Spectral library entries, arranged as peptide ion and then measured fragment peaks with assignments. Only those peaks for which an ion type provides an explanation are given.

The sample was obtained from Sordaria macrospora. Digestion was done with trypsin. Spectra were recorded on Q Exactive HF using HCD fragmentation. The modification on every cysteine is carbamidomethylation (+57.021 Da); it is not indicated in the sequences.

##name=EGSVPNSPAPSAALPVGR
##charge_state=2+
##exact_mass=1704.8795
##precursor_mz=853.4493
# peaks
#1 141.102 3 <int(PA-CO)>
#2 167.081 8 <int(SP-H2O)>
#3 169.061 17 <b2-H2O>
#4 169.098 3 <int(PA)>
#5 184.109 5 <int(PN-CO)>
#6 185.092 3 <int(SP)>
#7 212.104 39 <int(PN)>
#8 232.140 5 <y2>
#9 256.094 37 <b3-H2O>
#10 274.104 25 <b3>
#11 281.124 8 <int(PNS-H2O)>
#12 299.136 52 <int(PNS)>
#13 327.167 16 <int(APSA)>
#14 355.161 11 <b4-H2O>
#15 428.263 53 <y4>
#16 434.259 2 <y9^2>
#17 467.228 15 <int(PNSPA)>
#18 541.344 10 <y5>
#19 612.386 4 <y6>
#20 653.294 3 <b7-H2O>
#21 667.367 5 <y14^2>
#22 683.422 4 <y7>
#23 770.451 4 <y8>
#24 867.507 68 <y9>
#25 938.538 13 <y10>
#26 1035.597 95 <y11>
#27 1122.632 24 <y12>
#28 1236.659 10 <y13>
#29 1316.698 8 <y14-NH3>
#30 1333.726 100 <y14>
END
How sure: confident

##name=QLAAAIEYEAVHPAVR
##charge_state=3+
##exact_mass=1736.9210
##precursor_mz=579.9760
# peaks
#1 136.076 53 <imm(Y)>
#2 143.081 6 <int(AA)>
#3 157.134 26 <int(LA-CO)>
#4 169.096 10 <int(PA)>
#5 175.119 30 <y1>
#6 185.128 19 <int(LA)>
#7 201.088 6 <int(EA)>
#8 214.119 19 <int(AAA)>
#9 214.155 44 <a2>
#10 215.139 11 <int(IE-CO)>
#11 224.138 21 <b2-H2O>
#12 225.123 9 <b2-NH3>
#13 242.150 7 <b2>
#14 243.133 23 <int(IE)>
#15 268.164 11 <int(PAV)>
#16 295.175 8 <b3-H2O>
#17 296.160 39 <b3-NH3>
#18 313.186 10 <b3>
#19 314.171 5 <int(AIE)>
#20 364.148 8 <int(YEA)>
#21 366.212 5 <b4-H2O>
#22 367.198 29 <b4-NH3>
#23 437.252 11 <b5-H2O>
#24 442.277 100 <y4>
#25 678.403 20 <y6>
#26 749.445 37 <y7>
#27 878.482 40 <y8>
#28 1041.546 30 <y9>
#29 1170.586 30 <y10>
END
How sure: probable

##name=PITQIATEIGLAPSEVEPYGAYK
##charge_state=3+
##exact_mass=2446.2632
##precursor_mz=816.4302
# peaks
#1 169.098 3 <int(AP)>
#2 171.113 4 <int(IG)>
#3 183.150 17 <a2>
#4 185.092 18 <int(PS)>
#5 197.129 3 <int(IT-H2O)>
#6 211.144 8 <b2>
#7 215.138 4 <int(IT)>
#8 217.080 3 <int(SE)>
#9 229.118 3 <int(EV)>
#10 230.114 3 <int(TQ)>
#11 294.181 4 <b3-H2O>
#12 296.124 22 <int(PSE-H2O)>
#13 310.176 13 <y2>
#14 312.194 4 <b3>
#15 314.135 28 <int(PSE)>
#16 316.150 3 <int(SEV)>
#17 318.144 9 <int(PYG)>
#18 343.199 8 <int(ITQ)>
#19 381.211 3 <y3>
#20 389.180 15 <int(PYGA)>
#21 413.203 12 <int(PSEV)>
#22 422.242 4 <b4-H2O>
#23 438.236 14 <y4>
#24 440.252 26 <b4>
#25 525.342 4 <a5>
#26 542.245 13 <int(PSEVE)>
#27 552.243 5 <int(PYGAY)>
#28 553.336 31 <b5>
#29 601.297 3 <y5>
#30 620.299 5 <y11^2>
#31 624.373 23 <b6>
#32 698.352 100 <y6>
#33 707.405 11 <b7-H2O>
#34 725.419 8 <b7>
#35 809.386 16 <y7-H2O>
#36 827.397 23 <y7>
#37 836.455 22 <b8-H2O>
#38 837.443 5 <b8-NH3>
#39 854.463 33 <b8>
#40 926.461 24 <y8>
#41 967.549 7 <b9>
#42 1006.557 18 <b10-H2O>
#43 1007.547 4 <b10-NH3>
#44 1024.571 42 <b10>
#45 1055.503 17 <y9>
#46 1142.540 32 <y10>
#47 1239.587 97 <y11>
#48 1310.626 8 <y12>
END
How sure: confident

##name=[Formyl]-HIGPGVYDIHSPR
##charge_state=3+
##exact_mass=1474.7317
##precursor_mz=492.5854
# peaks
#1 110.072 81 <imm(H)>
#2 127.087 16 <int(GP-CO)>
#3 136.076 28 <imm(Y)>
#4 138.066 12 <a1>
#5 155.082 18 <int(GP)>
#6 166.061 100 <b1>
#7 175.119 15 <y1>
#8 212.103 14 <int(GPG)>
#9 225.098 4 <int(HS)>
#10 248.634 4 <y4^2>
#11 251.151 15 <a2>
#12 254.151 4 <int(PGV)>
#13 255.145 4 <y2-NH3>
#14 261.133 2 <b2-H2O>
#15 272.172 14 <y2>
#16 279.097 9 <int(YD)>
#17 279.145 14 <b2>
#18 311.170 4 <int(GPGV)>
#19 336.167 11 <b3>
#20 342.176 3 <y3-NH3>
#21 359.205 36 <y3>
#22 490.240 10 <b5>
#23 496.263 31 <y4>
#24 561.313 9 <a6>
#25 571.294 4 <b6-H2O>
#26 589.312 7 <b6>
#27 609.349 23 <y5>
#28 724.381 22 <y6>
#29 849.389 5 <b8-H2O>
#30 867.403 4 <b8>
#31 887.439 34 <y7>
#32 986.507 2 <y8>
#33 1043.520 10 <y9>
END
How sure: probable